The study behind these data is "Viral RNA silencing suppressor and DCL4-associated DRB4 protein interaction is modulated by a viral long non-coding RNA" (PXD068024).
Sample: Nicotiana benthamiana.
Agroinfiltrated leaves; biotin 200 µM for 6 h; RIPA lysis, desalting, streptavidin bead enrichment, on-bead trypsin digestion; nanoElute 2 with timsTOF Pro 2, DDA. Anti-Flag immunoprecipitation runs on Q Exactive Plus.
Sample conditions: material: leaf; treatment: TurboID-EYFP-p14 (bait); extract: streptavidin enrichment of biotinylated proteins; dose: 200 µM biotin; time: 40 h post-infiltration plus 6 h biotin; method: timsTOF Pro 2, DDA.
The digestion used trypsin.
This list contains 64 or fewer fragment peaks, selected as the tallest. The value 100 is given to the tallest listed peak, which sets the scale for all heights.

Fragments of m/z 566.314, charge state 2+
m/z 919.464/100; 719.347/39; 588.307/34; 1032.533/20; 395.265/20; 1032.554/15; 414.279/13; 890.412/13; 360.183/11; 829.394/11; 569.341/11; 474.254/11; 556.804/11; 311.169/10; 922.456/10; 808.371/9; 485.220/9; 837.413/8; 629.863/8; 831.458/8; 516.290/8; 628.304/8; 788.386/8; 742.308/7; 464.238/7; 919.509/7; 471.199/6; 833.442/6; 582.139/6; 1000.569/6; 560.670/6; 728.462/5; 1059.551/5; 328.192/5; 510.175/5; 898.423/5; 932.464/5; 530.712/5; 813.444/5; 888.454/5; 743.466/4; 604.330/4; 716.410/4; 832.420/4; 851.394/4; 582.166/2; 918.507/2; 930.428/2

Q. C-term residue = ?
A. Arginine, i.e. R.

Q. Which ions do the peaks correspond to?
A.
588.31,y5+
719.35,y6+
360.18,y6++
832.42,y7+
919.46,y8+
1032.55,y9+
328.19,y3-NH3+
395.27,b4-H2O+

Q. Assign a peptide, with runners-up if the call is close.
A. VLSLMDQGLR
ID confidence: 99%